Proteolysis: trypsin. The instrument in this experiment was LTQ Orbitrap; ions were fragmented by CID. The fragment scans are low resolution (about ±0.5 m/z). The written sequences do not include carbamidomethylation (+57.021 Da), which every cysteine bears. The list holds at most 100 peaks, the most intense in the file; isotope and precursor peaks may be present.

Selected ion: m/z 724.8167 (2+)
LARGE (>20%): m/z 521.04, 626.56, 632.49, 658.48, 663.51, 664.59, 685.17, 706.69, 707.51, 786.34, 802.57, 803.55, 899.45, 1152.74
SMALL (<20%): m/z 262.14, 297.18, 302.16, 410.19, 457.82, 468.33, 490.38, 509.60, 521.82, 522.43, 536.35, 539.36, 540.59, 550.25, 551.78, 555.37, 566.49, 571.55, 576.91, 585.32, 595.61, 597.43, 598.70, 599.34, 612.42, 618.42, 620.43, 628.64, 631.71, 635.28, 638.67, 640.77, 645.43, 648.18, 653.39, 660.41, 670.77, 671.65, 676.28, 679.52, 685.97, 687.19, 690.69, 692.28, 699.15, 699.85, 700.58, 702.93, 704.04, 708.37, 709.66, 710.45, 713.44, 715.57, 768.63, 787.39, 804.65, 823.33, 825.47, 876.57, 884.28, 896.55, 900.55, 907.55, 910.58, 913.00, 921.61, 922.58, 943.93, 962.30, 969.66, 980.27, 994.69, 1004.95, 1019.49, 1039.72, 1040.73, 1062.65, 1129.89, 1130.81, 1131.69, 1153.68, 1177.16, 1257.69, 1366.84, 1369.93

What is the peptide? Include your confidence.
TAVDYICSELYD (0.99)

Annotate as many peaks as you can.
297.18 [y2+] | 410.19 [y3+] | 539.36 [y4+] | 550.25 [b5+] | 626.56 [y5+] | 645.43 [b6-H2O+] | 663.51 [b6+] | 664.59 [b6+ iso1] | 786.34 [y6+] | 787.39 [y6+ iso1] | 823.33 [b7+] | 899.45 [y7+] | 900.55 [y7+ iso1] | 910.58 [b8+] | 1039.72 [b9+] | 1062.65 [y8+] | 1152.74 [b10+] | 1153.68 [b10+ iso1]